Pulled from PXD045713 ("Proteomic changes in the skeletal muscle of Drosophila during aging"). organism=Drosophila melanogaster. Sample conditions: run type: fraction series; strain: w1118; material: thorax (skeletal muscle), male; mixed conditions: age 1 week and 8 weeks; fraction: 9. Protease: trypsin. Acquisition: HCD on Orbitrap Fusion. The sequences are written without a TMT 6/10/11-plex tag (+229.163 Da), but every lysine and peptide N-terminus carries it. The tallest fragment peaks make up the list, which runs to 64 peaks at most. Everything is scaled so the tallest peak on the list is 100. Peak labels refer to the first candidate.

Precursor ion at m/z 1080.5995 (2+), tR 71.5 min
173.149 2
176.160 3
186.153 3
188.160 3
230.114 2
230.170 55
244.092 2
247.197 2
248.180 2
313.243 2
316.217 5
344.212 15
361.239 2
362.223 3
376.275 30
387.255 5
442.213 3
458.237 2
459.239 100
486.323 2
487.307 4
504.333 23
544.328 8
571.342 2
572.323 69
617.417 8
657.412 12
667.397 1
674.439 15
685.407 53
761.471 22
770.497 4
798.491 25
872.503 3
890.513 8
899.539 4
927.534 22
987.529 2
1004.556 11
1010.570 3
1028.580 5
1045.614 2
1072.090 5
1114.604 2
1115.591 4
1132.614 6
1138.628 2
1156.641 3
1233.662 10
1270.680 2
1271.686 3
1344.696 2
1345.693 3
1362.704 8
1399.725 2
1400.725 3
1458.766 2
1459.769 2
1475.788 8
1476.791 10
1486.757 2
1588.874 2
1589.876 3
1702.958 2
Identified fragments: 230.11 internal TQ, 230.17 cleaved tag, 244.09 internal NE, 316.22 a1, 344.21 b1, 376.28 y1, 442.21 b2-NH3, 459.24 b2, 486.32 y2-H2O, 487.31 y2-NH3, 504.33 y2, 544.33 a3, 572.32 b3, 617.42 y3, 657.41 y4-NH3, 667.40 b4-H2O, 674.44 y4, 685.41 b4, 761.47 y5, 770.50 a5, 798.49 b5, 872.50 y6-H2O, 890.51 y6, 899.54 a6, 927.53 b6, 987.53 y7-NH3, 1004.56 y7, 1010.57 b7-H2O, 1028.58 b7, 1072.09 precursor-NH3^2, 1114.60 y8-H2O, 1115.59 y8-NH3, 1132.61 y8, 1138.63 b8-H2O, 1156.64 b8, 1233.66 y9, 1270.68 b9, 1271.69 b9 M+1, 1344.70 y10-H2O, 1345.69 y10-H2O M+1, 1362.70 y10, 1399.73 b10, 1400.73 b10 M+1, 1458.77 y11-NH3, 1459.77 y11-NH3 M+1, 1475.79 y11, 1476.79 y11 M+1, 1486.76 b11, 1588.87 y12, 1589.88 y12 M+1
Likeliest peptide: NDLILETQNESGLQK
P(correct): 99%
Molecular formula: C87[13C]8H160N22[15N]2O32; Calculated monoisotopic mass: 2159.1840 Da; Intensity explained: 95%; Bond coverage: 14 of 14; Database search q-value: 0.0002; Protein: Titin (sls, Q9I7U4); Protein positions: 1386-1400; Order not fixed by the main ion series: none